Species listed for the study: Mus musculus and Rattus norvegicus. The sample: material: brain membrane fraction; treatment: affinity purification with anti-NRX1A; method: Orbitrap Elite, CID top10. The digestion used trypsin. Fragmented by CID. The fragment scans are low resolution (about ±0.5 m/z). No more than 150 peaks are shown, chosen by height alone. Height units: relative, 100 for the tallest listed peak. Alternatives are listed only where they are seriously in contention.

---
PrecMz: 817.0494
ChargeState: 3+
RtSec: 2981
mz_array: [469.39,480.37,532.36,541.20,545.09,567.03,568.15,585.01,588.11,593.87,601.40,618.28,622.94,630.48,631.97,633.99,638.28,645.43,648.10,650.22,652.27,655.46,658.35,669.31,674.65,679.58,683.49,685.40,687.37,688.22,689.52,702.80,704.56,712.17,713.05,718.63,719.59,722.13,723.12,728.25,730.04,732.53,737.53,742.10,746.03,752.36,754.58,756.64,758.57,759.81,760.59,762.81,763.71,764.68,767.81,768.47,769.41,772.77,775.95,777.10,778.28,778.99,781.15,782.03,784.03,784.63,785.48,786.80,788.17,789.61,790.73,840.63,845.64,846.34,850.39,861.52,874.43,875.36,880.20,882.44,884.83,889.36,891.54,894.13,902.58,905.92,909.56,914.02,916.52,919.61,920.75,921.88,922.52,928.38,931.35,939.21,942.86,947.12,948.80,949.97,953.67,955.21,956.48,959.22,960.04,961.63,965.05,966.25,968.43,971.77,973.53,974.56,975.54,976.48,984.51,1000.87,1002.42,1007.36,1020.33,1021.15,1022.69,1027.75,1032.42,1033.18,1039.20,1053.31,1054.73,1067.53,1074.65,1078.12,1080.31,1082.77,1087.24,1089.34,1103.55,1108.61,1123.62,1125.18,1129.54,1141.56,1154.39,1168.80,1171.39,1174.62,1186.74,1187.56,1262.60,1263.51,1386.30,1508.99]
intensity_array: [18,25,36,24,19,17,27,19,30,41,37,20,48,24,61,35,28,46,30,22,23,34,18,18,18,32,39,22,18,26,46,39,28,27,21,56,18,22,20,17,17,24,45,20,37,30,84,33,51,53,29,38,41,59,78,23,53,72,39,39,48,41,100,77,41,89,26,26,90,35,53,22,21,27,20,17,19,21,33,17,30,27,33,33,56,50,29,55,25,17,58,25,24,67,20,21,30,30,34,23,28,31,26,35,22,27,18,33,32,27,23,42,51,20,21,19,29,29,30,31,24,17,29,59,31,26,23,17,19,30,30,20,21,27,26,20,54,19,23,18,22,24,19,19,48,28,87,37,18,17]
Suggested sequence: SRHAESQYSSEPDSELLM[Oxidation]LPR at M+1, probability 50%; SRHAESQ[Deamidated]YSSEPDSELLM[Oxidation]LPR, probability 30%
Either deamidation, or the instrument picked a heavier isotope.
Neutral mass: 2448.126 Da (M+1 peak)
Identified fragments (top candidate): 1262.60 -> b11, 631.97 -> b11 2+, 902.58 -> b16 2+, 758.57 -> y6, 1186.74 -> y10, 645.43 -> y5, 974.56 -> y8, 593.87 -> y10 2+, 1263.51 -> b11 isotope, 532.36 -> y4, 959.22 -> b17 2+, 1187.56 -> y10 isotope, 480.37 -> b8 2+, 658.35 -> y11 2+